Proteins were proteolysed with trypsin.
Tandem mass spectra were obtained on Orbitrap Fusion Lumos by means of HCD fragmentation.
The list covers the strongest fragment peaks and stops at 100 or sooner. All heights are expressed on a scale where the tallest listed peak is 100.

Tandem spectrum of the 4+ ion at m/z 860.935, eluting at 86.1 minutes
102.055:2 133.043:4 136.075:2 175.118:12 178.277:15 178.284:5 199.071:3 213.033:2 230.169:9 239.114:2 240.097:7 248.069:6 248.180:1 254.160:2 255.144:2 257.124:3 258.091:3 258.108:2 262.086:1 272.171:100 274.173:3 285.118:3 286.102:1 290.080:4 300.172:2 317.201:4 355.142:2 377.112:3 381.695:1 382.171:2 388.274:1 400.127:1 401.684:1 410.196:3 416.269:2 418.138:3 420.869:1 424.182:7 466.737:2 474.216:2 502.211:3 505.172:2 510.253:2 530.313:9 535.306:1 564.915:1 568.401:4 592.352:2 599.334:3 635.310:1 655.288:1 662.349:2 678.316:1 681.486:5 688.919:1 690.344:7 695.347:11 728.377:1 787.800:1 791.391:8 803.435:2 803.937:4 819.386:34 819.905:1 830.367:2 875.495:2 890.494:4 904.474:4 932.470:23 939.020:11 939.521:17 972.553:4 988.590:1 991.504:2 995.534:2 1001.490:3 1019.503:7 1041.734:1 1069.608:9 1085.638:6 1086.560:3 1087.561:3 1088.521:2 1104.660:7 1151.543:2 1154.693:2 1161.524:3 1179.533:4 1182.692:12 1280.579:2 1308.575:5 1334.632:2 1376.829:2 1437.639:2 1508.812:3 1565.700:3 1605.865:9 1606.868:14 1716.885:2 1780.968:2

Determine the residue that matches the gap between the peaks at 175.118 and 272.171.
The interval measures 97.053 and matches proline (P), residue mass 97.053.

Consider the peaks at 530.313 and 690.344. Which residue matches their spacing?
Gap: 160.031 | Match: cysteine (C) with carbamidomethylation | Residue mass: 160.031

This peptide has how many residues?
It has 25 residues.

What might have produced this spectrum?
* (tmt)-SVNC(cam)EISC(cam)EQQPPC(cam)FPLK(tmt)IPPNDPR (firm)

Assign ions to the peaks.
102.055	E immonium
133.043	C(cam) immonium
175.118	y1
230.169	tag ion
240.097	internal EQ-H2O
248.069	internal SC(cam)
254.160	y2-H2O
255.144	y2-NH3
257.124	internal QQ
258.091	internal PC(cam)
258.108	internal EQ
262.086	internal C(cam)E-CO
272.171	y2
290.080	internal C(cam)E
317.201	b1
355.142	internal PPC(cam)
377.112	internal SC(cam)E
388.274	a2
400.127	internal C(cam)EQ-H2O
416.269	b2
418.138	internal C(cam)EQ
424.182	internal PPND
502.211	internal PPC(cam)F
505.172	internal SC(cam)EQ
530.313	b3
568.401	internal PLK(tmt)
662.349	a4
678.316	y6-NH3
681.486	internal PLK(tmt)I
690.344	b4
695.347	y6
791.391	a5
819.386	b5
890.494	y13^2
904.474	a6
932.470	b6
939.020	y14^2
939.521	y14^2+i
972.553	internal PC(cam)FPLK(tmt)
991.504	a7
1001.490	b7-H2O
1019.503	b7
1151.543	a8
1161.524	b8-H2O
1179.533	b8
1280.579	a9
1308.575	b9

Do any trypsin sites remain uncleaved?
The chain stayed uncut after K18, which makes 1.

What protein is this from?
Myeloperoxidase (A0A8C0TZH7, Canis lupus), residues 297 to 321 (not unique: other genes encoding it, 2).